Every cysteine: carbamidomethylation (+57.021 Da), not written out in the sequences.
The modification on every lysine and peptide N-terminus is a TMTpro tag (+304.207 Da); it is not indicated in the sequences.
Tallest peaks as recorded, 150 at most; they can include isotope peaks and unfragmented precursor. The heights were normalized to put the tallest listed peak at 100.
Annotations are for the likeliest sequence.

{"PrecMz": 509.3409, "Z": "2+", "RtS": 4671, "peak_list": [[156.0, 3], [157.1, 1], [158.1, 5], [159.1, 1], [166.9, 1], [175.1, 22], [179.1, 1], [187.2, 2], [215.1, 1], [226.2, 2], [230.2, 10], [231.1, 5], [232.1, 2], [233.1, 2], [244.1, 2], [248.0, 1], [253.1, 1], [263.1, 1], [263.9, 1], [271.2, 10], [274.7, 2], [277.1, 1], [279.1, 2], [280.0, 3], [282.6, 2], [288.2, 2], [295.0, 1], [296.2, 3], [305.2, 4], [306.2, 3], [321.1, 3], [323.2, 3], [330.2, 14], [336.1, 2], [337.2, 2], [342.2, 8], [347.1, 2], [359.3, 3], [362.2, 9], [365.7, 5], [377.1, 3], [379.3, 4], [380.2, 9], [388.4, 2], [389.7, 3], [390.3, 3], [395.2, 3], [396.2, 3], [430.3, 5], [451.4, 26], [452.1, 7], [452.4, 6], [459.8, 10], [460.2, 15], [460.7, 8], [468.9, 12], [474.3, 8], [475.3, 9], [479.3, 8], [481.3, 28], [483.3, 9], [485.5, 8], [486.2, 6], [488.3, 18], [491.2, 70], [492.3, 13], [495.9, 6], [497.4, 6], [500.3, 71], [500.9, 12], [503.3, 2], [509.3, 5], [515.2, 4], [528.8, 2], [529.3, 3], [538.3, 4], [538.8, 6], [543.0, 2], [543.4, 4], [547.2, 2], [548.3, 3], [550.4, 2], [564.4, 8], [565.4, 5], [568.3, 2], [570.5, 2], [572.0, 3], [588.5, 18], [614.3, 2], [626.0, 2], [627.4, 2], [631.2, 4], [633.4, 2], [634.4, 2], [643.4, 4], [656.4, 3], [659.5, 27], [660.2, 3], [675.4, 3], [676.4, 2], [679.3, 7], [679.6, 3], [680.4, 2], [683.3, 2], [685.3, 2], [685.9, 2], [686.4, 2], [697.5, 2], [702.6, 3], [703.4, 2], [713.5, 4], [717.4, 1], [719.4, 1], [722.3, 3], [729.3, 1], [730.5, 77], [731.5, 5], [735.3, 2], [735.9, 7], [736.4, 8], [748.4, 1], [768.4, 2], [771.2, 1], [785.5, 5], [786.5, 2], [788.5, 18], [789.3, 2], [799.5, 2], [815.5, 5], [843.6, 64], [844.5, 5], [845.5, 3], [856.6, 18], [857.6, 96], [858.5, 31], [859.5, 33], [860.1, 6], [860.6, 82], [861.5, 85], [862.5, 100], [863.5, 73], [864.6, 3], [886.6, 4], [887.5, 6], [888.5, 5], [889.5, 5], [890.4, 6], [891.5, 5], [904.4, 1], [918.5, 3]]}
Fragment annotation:
mz,ion
158.1,y1-17
175.1,y1
271.2,y2-17
288.2,y2
342.2,y3-17
359.3,y3
362.2,b1
430.3,y4
475.3,b2
500.3,precursor-18^2
543.4,y5
570.5,b3-18
588.5,b3
659.5,b4
730.5,b5
731.5,b5+i
843.6,b6
844.5,b6+i
Assignment: GLLAALR
P(correct): 99%
Precursor mass error: +0.5 ppm; Share of listed intensity explained: 23%; Cleavages seen: 6 of 6; Neutral mass: 1016.667 Da

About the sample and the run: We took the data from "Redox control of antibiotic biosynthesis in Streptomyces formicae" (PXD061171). Source organism: Streptomyces formicae. Protease: trypsin. Instrument: Orbitrap Eclipse (fragmentation by CID). Fragment m/z values are accurate only to about 0.5.